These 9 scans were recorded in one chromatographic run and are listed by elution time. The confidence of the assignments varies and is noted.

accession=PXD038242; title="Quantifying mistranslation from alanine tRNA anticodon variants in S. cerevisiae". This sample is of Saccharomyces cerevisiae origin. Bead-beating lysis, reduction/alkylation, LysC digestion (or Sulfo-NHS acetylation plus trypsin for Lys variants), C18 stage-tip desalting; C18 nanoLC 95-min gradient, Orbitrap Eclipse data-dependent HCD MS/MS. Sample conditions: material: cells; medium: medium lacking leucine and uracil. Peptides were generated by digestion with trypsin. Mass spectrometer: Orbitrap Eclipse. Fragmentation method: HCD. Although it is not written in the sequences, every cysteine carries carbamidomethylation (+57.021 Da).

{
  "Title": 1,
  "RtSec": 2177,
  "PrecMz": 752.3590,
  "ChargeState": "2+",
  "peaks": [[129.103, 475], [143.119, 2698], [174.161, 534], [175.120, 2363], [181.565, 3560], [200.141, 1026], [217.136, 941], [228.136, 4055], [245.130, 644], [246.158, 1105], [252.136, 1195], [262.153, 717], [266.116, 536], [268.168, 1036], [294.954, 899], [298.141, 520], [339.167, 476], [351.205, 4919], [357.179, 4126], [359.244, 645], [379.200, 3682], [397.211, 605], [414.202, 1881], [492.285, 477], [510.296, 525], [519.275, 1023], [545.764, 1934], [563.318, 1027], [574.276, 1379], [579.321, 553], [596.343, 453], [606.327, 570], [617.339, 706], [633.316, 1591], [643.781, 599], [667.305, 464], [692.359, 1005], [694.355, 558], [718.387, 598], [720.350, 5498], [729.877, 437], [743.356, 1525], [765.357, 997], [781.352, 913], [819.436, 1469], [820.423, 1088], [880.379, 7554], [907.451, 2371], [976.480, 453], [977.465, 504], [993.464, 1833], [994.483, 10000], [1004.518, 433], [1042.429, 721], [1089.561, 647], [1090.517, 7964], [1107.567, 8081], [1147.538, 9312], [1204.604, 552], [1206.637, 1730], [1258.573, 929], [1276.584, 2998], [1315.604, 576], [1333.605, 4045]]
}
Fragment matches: y1 +R = 175.120; y2 +A = 246.158; y3 +L = 359.244; y4 +C = 519.275; y5 +N = 633.316; y6 +S = 720.350; y7 +C = 880.379; y8 +L = 993.464; y9 +P = 1090.517; y9²⁺ = 545.764; y10 +G = 1147.538; y10²⁺ = 574.276; y11 +E = 1276.584; y12 +G = 1333.605; y12²⁺ = 667.305; b2 +K[+42.0106]G = 228.136; b3 +E = 357.179; b4 +G = 414.202; b11 = 1258.573; y12-H2O = 1315.604; b3-H2O = 339.167; b6-H2O = 606.327; a1 = 143.119; a2 = 200.141; prec-H2O²⁺ = 743.356; int(GPL) = 268.168; int(EGPL) = 397.211
Sequences that fit: {"K[+42.0106]GEGPLCSNCLAR": "98%"}
Chemical formula: C60H102N20O21S2
Species: Saccharomyces cerevisiae
Measured neutral mass: 1502.703 Da
Residues whose order the peaks leave open: none

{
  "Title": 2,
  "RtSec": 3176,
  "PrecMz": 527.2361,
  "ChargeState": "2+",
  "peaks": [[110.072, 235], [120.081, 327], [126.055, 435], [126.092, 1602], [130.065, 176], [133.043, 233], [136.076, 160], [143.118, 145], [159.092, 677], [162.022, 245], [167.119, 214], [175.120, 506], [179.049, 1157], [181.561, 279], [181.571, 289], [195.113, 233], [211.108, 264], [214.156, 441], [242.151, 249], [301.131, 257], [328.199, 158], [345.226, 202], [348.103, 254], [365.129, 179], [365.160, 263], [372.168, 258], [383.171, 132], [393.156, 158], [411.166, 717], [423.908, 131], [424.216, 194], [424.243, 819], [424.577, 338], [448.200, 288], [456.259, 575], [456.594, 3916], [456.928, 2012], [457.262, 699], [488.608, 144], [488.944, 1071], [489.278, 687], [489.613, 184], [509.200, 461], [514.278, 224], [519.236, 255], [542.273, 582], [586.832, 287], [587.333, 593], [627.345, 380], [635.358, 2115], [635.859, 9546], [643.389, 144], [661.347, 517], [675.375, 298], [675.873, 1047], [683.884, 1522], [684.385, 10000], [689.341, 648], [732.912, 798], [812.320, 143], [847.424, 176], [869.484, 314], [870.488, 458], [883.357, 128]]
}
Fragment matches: y1 +C = 179.049; y2 +W = 365.129; y5 +YHF = 812.320; y6 +A = 883.357; b2 +K[+42.0106]A = 242.151; b4 +YH = 542.273; b5 +F = 689.341; a1 = 143.118; a2 = 214.156; a4 = 514.278; a5 = 661.347; immonium H = 110.072; immonium F = 120.081; immonium K(ac)-NH3 = 126.092; immonium C(cam) = 133.043; immonium Y = 136.076; immonium W = 159.092
Sequences that fit: {"K[+42.0106]AYHFWC": "90%"}
Chemical formula: C51H64N12O11S
Species: Saccharomyces cerevisiae
Measured neutral mass: 1052.458 Da
Residues whose order the peaks leave open: Y3-H4

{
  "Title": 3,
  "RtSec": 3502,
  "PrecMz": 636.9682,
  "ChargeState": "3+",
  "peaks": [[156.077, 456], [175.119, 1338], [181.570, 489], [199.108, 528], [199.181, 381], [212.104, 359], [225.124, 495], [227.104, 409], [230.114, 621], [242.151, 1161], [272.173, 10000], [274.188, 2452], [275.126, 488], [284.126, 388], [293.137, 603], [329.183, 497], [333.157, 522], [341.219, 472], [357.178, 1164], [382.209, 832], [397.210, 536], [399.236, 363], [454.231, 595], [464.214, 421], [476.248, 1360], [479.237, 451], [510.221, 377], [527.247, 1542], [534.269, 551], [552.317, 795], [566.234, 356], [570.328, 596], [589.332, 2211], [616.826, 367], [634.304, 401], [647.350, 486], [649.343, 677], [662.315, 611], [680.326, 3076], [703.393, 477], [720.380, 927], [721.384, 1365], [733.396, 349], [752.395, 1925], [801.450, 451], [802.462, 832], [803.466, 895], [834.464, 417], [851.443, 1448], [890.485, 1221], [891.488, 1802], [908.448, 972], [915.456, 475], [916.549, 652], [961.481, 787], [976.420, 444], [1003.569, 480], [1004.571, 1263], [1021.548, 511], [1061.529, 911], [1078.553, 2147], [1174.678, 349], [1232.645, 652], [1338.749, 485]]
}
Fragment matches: y1 +R = 175.119; y2 +V = 274.188; y4 +SD = 476.248; y5 +L = 589.332; y6 +Y = 752.395; y7 +Y = 915.456; b3 +FGQ = 333.157; b5 +MK[+42.0106] = 634.304; y4-NH3²⁺ = 230.114; b9-H2O = 976.420
Sequences that fit: {"FGQMK[+42.0106]SDGTYYLSDVR": "99%"}
Chemical formula: C84H125N21O28S
Species: Saccharomyces cerevisiae
Measured neutral mass: 1907.883 Da
Residues whose order the peaks leave open: F1-Q3, M4-K5, S6-T9, S13-D14

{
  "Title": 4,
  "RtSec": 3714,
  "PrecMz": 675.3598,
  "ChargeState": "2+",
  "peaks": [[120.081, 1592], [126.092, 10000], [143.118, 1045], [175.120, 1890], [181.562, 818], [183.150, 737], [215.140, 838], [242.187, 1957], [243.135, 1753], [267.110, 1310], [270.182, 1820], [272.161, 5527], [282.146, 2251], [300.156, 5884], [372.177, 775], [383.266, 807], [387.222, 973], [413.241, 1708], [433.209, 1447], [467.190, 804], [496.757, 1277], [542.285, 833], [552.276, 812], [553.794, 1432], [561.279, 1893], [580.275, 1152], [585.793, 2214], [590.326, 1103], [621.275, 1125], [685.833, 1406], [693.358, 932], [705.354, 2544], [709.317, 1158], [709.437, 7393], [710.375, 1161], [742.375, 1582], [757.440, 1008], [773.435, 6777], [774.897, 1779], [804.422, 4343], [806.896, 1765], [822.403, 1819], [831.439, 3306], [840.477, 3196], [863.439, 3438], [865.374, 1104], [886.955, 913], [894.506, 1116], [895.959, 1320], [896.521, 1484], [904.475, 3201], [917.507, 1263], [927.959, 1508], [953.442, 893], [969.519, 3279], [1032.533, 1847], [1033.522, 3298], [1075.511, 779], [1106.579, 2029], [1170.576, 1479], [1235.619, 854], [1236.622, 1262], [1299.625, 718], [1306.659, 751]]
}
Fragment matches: y1 +R = 175.120; y5 = 590.326; y6 +D = 705.354; y7 +V = 804.422; y8 +I = 917.507; y9 +D = 1032.533; y11 +GF = 1236.622; b4 = 433.209; b7-H2O = 742.375; a2 = 143.118; immonium F = 120.081
Sequences that fit: {"LGFDIVDQTSVR": "99%"}
Chemical formula: C59H96N16O20
Species: Saccharomyces cerevisiae
Measured neutral mass: 1348.705 Da
Residues whose order the peaks leave open: G2-F3, Q8-V11

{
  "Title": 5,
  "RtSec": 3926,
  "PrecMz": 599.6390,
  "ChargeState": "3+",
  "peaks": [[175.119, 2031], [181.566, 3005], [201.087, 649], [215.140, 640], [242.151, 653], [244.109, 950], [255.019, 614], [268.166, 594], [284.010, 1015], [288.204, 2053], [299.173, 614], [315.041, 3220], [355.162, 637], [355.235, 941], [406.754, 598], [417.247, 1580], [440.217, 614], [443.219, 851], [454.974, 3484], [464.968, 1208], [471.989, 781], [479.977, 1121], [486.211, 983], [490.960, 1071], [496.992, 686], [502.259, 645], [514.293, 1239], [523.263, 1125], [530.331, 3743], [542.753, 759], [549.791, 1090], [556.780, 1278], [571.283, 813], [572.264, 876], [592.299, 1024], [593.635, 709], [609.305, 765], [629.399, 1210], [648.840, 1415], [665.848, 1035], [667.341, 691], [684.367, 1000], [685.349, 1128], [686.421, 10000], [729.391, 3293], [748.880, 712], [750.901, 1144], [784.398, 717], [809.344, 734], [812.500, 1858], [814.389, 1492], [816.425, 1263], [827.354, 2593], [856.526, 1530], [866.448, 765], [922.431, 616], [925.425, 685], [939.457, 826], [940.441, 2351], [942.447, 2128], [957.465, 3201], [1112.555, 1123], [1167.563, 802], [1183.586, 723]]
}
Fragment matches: y1 +R = 175.119; y3 +HM = 443.219; y4 +E = 572.264; y6 +EL = 814.389; y7 +Q = 942.447; y9 +AK[+42.0106] = 1183.586; y9²⁺ = 592.299; y10²⁺ +L = 648.840; y12²⁺ +AE = 748.880; y13²⁺ +A = 784.398; b7 = 685.349; b10 +K[+42.0106]QE = 1112.555; b10²⁺ = 556.780; y7-NH3 = 925.425; b4-NH3 = 355.162; b7-H2O = 667.341; prec-H2O³⁺ = 593.635; int(LAK[+42.0106]) = 355.235
Sequences that fit: {"QTAAELAK[+42.0106]QELEHMR": "99%"}
Chemical formula: C75H125N23O26S
Species: Saccharomyces cerevisiae
Measured neutral mass: 1795.895 Da
Residues whose order the peaks leave open: Q1-T2, A4-E5, H13-M14

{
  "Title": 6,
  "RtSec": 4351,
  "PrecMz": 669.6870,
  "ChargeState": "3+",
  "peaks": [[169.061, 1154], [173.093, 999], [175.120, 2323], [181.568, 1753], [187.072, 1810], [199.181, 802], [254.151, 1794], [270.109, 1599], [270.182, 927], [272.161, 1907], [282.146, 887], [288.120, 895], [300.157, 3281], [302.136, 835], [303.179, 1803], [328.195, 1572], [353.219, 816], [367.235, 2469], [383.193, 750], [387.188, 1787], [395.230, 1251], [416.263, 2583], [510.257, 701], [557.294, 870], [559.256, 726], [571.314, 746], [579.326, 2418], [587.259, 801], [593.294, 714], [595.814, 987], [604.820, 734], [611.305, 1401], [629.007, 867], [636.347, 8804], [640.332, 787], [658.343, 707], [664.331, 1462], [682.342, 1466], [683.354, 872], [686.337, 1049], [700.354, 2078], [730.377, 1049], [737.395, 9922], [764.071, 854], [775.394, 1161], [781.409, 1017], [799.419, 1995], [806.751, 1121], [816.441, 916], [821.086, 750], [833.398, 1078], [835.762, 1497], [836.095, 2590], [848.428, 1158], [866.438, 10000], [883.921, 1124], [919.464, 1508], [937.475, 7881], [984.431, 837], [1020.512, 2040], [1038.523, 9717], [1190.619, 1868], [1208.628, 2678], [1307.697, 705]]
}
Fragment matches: y1 +R = 175.120; y2 +Q = 303.179; y3 +I = 416.263; y4 +Y = 579.326; y5 +G = 636.347; y6 +T = 737.395; y7 +E = 866.438; y8 +A = 937.475; y9 +T = 1038.523; y10 +K[+42.0106] = 1208.628; y10²⁺ = 604.820; y11 +V = 1307.697; b2 +EG = 187.072; b3 +L = 300.157; b7 = 700.354; b8 +V = 799.419; b11²⁺ +K[+42.0106]TA = 571.314; y7-H2O = 848.428; y8-H2O = 919.464; y9-H2O = 1020.512; y10-H2O = 1190.619; y10-H2O²⁺ = 595.814; b2-H2O = 169.061; b3-H2O = 282.146; b4-H2O = 395.230; b5-H2O = 510.257; b6-H2O = 611.305; b7-H2O = 682.342; b8-H2O = 781.409; a3 = 272.161; int(TA) = 173.093; int(DTA-H2O) = 270.109; int(VK[+42.0106]) = 270.182; int(DTA) = 288.120; int(TAE) = 302.136; int(DTAV) = 387.188
Sequences that fit: {"EGLIDTAVK[+42.0106]TAETGYIQR": "99%"}
Chemical formula: C87H143N23O31
Species: Saccharomyces cerevisiae
Measured neutral mass: 2006.039 Da
Residues whose order the peaks leave open: E1-G2, I4-A7

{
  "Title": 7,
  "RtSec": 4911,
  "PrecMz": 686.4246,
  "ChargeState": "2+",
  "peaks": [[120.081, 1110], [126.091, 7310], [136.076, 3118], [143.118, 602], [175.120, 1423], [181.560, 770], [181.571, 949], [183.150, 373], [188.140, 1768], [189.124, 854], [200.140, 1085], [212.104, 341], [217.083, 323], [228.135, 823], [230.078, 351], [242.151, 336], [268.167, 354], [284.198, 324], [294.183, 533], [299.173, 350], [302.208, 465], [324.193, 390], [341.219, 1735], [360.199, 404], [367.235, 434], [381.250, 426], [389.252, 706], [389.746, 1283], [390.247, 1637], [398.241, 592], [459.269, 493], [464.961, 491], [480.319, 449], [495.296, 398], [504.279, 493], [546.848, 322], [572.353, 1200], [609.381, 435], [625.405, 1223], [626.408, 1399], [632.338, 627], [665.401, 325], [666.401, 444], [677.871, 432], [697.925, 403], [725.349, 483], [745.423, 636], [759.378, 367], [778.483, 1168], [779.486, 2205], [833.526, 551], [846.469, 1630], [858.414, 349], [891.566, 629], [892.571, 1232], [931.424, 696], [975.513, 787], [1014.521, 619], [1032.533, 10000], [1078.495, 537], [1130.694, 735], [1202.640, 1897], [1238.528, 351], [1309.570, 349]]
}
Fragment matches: y1 +R = 175.120; y9 = 1130.694; b2 +LQ = 242.151; immonium F = 120.081; immonium K(ac)-NH3 = 126.091; immonium K(ac) = 143.118
Sequences that fit: {"LQFLK[+42.0106]DVVLVR": "60%"}
Measured neutral mass: 1370.835 Da

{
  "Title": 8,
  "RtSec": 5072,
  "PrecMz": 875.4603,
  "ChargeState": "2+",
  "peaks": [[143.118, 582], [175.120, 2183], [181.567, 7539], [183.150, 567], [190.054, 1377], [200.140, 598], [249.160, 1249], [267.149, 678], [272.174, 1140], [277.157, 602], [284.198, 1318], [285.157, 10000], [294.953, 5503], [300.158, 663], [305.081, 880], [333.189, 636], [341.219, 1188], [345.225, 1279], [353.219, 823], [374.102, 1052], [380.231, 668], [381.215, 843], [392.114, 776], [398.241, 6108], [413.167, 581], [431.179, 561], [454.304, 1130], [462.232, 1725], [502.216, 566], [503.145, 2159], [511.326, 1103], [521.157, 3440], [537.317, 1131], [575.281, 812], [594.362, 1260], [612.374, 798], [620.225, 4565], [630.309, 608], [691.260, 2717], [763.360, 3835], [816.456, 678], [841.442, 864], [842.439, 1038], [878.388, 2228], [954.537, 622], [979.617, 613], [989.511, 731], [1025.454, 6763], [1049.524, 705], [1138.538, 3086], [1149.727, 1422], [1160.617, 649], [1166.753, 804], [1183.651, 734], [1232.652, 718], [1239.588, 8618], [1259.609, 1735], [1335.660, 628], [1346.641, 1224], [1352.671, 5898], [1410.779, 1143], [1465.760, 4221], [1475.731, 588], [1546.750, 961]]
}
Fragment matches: y1 +R = 175.120; y3 +SA = 333.189; y4 +E = 462.232; y7 +SVD = 763.360; y8 +D = 878.388; y9 +F = 1025.454; y10 +I = 1138.538; y11 +T = 1239.588; y12 +L = 1352.671; y13 +L = 1465.760; b2 +NK[+42.0106] = 285.157; b3 +L = 398.241; b4 +L = 511.326; b5 +T = 612.374; b2-H2O = 267.149; b3-H2O = 380.231; b3-NH3 = 381.215; b5-H2O = 594.362; int(K[+42.0106]L) = 284.198; int(SVDE) = 431.179; immonium K(ac) = 143.118
Sequences that fit: {"NK[+42.0106]LLTIFDSVDESAR": "95%"}
Chemical formula: C76H124N20O27
Species: Saccharomyces cerevisiae
Measured neutral mass: 1748.906 Da
Residues whose order the peaks leave open: N1-K2, S9-D11, S13-A14

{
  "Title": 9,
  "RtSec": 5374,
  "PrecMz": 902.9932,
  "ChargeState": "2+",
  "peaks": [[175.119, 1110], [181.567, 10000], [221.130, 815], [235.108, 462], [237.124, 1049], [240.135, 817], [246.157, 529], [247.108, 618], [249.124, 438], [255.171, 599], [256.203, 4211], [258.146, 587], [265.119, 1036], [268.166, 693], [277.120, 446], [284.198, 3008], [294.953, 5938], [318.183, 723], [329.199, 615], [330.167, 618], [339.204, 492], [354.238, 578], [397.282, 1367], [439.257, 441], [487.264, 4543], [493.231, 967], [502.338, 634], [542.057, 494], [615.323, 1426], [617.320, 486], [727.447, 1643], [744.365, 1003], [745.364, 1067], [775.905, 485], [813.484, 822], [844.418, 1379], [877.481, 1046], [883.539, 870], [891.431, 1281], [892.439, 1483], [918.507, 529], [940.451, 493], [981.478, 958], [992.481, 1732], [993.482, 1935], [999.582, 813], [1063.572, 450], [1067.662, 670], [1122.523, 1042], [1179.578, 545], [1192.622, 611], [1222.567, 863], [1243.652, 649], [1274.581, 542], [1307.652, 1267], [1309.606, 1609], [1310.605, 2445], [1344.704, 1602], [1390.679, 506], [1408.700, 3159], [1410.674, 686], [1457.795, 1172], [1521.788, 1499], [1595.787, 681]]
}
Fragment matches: y1 +R = 175.119; y4 +LLT = 502.338; y7 +LM[+15.9949]D = 877.481; y9 +SV = 1063.572; y10 +E = 1192.622; y11 +D = 1307.652; y12 +T = 1408.700; y13 +I = 1521.788; b2 +K[+42.0106]L = 284.198; b3 +I = 397.282; y7-CH4SO = 813.484; y9-CH4SO = 999.582; y11-CH4SO = 1243.652; y12-CH4SO = 1344.704; y12-H2O = 1390.679; y13-CH4SO = 1457.795; a2 = 256.203; int(ITD) = 330.167
Sequences that fit: {"K[+42.0106]LITDESVLM[+15.9949]DLLTR": "99%"}
Chemical formula: C78H137N19O27S
Species: Saccharomyces cerevisiae
Measured neutral mass: 1803.972 Da
Residues whose order the peaks leave open: K1-L2, S7-V8, L9-D11, L12-T14